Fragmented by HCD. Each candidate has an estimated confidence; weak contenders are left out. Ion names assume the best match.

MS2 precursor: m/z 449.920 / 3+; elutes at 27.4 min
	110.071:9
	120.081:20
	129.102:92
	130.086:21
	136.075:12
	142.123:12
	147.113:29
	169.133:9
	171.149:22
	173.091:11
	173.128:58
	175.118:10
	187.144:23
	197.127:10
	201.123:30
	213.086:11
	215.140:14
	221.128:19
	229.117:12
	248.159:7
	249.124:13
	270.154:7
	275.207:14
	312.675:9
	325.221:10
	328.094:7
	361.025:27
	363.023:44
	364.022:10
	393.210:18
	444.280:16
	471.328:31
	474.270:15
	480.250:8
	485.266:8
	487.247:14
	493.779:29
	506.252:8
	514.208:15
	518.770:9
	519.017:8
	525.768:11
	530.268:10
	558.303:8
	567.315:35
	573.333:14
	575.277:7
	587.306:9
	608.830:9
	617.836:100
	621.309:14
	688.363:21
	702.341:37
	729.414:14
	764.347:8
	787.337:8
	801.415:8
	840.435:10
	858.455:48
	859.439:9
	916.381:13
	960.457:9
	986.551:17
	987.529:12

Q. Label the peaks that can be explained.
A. 147.113 [y1], 275.207 [y2], 471.328 [y4], 729.414 [y6], 858.455 [y7], 986.551 [y8], 493.779 [y8^2], 567.315 [y9^2], 617.836 [y10^2], 215.140 [b2], 129.102 [y1-H2O], 130.086 [y1-NH3], 485.266 [y8-NH3^2], 558.303 [y9-H2O^2], 608.830 [y10-H2O^2], 197.127 [b2-H2O], 187.144 [a2], 325.221 [int PVK], 120.081 [F immonium]

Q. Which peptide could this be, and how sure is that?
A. ITFKEEEPVKK
ID confidence: secure

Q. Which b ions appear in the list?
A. b2.

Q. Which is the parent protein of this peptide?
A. Heterogeneous nuclear ribonucleoprotein D0 (HNRNPD, Q14103), residues 228 to 238 (shared; other genes: 1).